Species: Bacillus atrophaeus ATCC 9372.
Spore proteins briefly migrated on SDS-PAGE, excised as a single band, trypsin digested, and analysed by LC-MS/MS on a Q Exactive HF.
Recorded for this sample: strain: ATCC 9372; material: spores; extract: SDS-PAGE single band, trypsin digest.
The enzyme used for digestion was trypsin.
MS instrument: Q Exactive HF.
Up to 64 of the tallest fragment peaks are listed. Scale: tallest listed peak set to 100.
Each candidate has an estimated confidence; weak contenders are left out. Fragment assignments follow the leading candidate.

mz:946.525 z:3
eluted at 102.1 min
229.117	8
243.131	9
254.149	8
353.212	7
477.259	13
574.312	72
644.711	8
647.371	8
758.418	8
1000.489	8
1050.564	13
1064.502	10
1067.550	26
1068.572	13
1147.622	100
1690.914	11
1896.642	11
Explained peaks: 1147.622 is y10; 574.312 is y10^2+; 477.259 is y8^2+; 1050.564 is y9; 229.117 is b2; 254.149 is int(PGV)
Candidate: VEVQTDKGPIPGVVASIPPHLLTDAQR (60%)
Precursor neutral mass: 2836.553 Da